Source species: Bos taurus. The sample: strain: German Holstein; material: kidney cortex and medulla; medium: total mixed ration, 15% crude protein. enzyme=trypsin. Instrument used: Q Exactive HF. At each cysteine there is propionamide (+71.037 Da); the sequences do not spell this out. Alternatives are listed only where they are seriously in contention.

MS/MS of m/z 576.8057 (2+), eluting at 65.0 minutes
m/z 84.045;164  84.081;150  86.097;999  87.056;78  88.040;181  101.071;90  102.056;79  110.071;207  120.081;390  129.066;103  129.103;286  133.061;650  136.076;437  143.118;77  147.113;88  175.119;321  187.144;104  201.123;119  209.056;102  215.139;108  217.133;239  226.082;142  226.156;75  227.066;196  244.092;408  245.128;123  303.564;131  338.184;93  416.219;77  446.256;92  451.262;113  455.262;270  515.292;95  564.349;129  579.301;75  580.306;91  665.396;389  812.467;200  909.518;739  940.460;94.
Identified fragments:
86.097 → immonium L/I
909.518 → y7+
136.076 → immonium Y
244.092 → b2+
120.081 → immonium F
665.396 → y5+
175.119 → y1+
455.262 → y7++
217.133 → int. PF-CO
812.467 → y6+
227.066 → b2-NH3+
88.040 → a1+
84.045 → immonium Q-NH3
226.082 → b2-H2O+
564.349 → y4+
245.128 → int. PF
451.262 → y3+
215.139 → int. TI
187.144 → int. TI-CO
338.184 → y2+
446.256 → y7-H2O++
101.071 → immonium Q
Best match: DQPFTILYR
Match confidence: 99%
Alternatives: none close
Formula: C54H81N13O15 | Matched intensity: 70% | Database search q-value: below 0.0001 | Taxon: Bos taurus | Observed mass: 1151.597 Da | Order taken from the database: D1-Q2